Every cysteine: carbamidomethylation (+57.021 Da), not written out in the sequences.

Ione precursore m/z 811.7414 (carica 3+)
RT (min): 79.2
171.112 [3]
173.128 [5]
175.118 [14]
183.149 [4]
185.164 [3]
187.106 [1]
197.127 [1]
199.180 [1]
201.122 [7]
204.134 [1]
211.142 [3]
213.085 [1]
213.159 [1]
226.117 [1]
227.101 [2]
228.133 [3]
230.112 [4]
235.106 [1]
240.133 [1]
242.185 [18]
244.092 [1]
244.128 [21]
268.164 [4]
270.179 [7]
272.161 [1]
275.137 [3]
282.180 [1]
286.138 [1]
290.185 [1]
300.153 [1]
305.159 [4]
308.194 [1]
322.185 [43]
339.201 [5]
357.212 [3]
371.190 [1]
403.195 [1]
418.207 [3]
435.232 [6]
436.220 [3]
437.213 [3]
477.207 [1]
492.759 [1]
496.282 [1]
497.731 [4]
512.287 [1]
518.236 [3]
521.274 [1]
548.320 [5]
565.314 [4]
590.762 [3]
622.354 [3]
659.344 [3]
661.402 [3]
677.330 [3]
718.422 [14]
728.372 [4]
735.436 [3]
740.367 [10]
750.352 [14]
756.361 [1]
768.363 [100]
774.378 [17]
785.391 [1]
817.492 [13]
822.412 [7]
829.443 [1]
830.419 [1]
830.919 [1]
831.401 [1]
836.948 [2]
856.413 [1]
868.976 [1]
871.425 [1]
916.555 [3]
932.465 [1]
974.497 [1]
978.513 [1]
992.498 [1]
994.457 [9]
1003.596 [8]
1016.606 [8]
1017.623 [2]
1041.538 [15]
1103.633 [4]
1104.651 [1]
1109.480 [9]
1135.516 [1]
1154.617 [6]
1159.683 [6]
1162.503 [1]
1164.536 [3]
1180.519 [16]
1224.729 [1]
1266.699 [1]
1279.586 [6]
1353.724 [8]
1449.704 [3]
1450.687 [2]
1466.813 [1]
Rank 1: PPLGFFDPLGLVADGDQEKFDR (prob. 98%)
Elemental formula: C112H165N27O34 | Precursor mass error: +0.5 ppm | Cleavages seen: 15 of 21 | Cleavage: one end was not made by the enzyme | Order not shown by the fragments: P1-L3, G4-F5, G15-D16, Q17-E18, F20-D21
Fragment ions:
| m/z | ion |
|---|---|
| 175.118 | y1 |
| 244.092 | int(ADG) |
| 268.164 | int(PLG) |
| 270.179 | int(GLV) |
| 286.138 | int(VAD) |
| 290.185 | b3-H2O |
| 308.194 | b3 |
| 403.195 | y6-NH3 2+ |
| 437.213 | y3 |
| 497.731 | y8 2+ |
| 512.287 | b5 |
| 565.314 | y4 |
| 590.762 | y10 2+ |
| 659.344 | b6 |
| 677.330 | y5-NH3 |
| 756.361 | b7-H2O |
| 774.378 | b7 |
| 822.412 | y6 |
| 830.419 | y15 2+ |
| 830.919 | y15 2+ isotope |
| 871.425 | b8 |
| 994.457 | y8 |
| 1041.538 | b10 |
| 1109.480 | y9 |
| 1154.617 | b11 |
| 1162.503 | y10-H2O |
| 1180.519 | y10 |
| 1279.586 | y11 |
| 1449.704 | y13 |

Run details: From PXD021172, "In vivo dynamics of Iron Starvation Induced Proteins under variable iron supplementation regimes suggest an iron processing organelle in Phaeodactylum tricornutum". The sample originates from Phaeodactylum tricornutum. The sample: material: cells. Digestion of the proteins employed trypsin. Recorded on Q Exactive Plus.